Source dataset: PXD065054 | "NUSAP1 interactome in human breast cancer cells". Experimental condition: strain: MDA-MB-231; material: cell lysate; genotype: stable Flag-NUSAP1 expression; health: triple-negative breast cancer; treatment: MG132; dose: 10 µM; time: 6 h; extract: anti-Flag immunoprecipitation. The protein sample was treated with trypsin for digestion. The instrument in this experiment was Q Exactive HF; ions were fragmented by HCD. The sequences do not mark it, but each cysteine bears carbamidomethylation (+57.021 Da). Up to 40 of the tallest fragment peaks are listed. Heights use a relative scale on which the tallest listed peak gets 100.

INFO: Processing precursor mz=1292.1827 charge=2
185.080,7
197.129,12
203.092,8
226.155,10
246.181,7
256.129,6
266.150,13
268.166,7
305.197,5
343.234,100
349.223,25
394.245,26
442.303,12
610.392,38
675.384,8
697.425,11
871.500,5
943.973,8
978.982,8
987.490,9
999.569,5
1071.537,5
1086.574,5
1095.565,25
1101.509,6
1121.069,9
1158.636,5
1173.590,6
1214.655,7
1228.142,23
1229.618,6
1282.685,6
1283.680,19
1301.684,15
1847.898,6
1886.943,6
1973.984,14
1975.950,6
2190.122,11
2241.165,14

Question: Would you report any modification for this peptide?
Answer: No, none.

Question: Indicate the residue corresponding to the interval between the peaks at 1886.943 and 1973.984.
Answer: Observed difference: 87.041. Matching residue: serine (S). Residue mass: 87.032.

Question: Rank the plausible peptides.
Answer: KPPAPPSPVQSQSPSTNWSPAVPVK (confidence 99%)

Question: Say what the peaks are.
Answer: int. PV 197.13, b2 226.16, y2 246.18, int. SPA 256.13, int. PPA 266.15, int. PAV 268.17, b3-H2O 305.20, y3 343.23, b4 394.25, y4 442.30, y6 610.39, b7 675.38, y7 697.43, b9 871.50, b18^2+ 943.97, b19-NH3^2+ 978.98, b19^2+ 987.49, b10 999.57, b21^2+ 1071.54, y21^2+ 1095.57, b22^2+ 1121.07, b12 1214.66, y24^2+ 1228.14, y12 1282.69, precursor-NH3^2+ 1283.68, b13 1301.68, b18 1886.94, b19 1973.98, y21 2190.12

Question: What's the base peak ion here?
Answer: m/z 343.234 is identified as y3, representing the last 3 residues (PVK), charge 1+.

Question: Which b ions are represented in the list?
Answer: b2, b4, b7, b9, b10, b12, b13, b18, b19, b21 and b22.

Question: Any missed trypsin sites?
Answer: No site was missed.